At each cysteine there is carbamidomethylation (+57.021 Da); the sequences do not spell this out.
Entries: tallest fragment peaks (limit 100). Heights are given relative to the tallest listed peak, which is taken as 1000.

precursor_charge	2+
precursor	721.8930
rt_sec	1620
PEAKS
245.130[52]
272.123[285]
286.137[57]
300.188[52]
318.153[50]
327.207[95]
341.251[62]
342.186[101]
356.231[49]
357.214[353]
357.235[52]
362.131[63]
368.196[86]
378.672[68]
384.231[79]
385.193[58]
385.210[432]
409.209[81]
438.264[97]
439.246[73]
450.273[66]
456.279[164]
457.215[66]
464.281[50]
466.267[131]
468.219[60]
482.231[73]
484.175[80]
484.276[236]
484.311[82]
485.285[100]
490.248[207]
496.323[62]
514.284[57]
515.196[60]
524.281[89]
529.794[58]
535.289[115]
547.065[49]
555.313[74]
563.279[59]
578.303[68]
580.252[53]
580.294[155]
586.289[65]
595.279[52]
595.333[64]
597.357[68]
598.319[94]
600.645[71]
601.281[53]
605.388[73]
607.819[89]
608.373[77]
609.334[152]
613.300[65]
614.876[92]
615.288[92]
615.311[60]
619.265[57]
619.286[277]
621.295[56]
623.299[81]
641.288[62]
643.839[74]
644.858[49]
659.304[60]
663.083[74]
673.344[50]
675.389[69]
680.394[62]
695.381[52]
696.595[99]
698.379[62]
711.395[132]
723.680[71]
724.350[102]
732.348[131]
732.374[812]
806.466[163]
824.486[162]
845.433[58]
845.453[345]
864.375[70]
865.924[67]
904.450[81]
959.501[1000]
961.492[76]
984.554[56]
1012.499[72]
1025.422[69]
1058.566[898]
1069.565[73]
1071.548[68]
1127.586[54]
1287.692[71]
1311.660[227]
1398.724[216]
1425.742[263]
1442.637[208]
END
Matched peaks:
272.123 → b3
357.214 → y3-18
385.210 → b4
456.279 → a5
466.267 → b5-18
484.276 → b5
490.248 → y4
529.794 → y9^2+
598.319 → b6
601.281 → y5-18
619.286 → y5
643.839 → y11^2+
711.395 → b7
732.374 → y6
806.466 → b8-18
824.486 → b8
845.453 → y7
959.501 → y8
1058.566 → y9
Proposed peptide: GVDLVNLLEDIDK 0.90
PTMs: none
Molecular formula: C63H107N15O23
Error: +3.5 ppm
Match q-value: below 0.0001
From protein: Ribosome-binding factor A (rbfA, B2UQQ2)
Species: Akkermansia muciniphila

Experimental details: This one is from Akkermansia muciniphila ATCC BAA-835. The sample: strain: ATCC BAA-835; treatment: monoculture; medium: BHI base medium; material: cell pellet; time: 24 h. Protein cleavage by trypsin. Source instrument: timsTOF Pro.